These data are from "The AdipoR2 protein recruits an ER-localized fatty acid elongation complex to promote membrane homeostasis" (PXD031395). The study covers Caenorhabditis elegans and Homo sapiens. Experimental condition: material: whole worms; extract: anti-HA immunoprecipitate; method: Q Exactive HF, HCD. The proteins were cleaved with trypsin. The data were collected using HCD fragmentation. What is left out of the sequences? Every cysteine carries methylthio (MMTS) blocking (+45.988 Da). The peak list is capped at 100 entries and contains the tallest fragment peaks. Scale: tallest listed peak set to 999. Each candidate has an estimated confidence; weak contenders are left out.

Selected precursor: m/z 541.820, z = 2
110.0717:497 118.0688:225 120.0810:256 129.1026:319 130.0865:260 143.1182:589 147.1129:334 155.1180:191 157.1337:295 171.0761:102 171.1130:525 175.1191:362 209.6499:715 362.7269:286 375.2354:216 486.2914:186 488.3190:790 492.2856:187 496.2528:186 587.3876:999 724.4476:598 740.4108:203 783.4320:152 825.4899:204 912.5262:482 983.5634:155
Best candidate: VASTHVLSLR
Confidence: 99%
Modifications: none | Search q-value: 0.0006 | Species: Caenorhabditis elegans | Order taken from the database: S8-L9
Annotated peaks:
587.3876: y5
488.3190: y4
724.4476: y6
143.1182: a2
171.1130: b2
110.0717: imm. H
912.5262: y8
175.1191: y1
362.7269: y6++
375.2354: y3
825.4899: y7
492.2856: y9++
496.2528: b5
983.5634: y9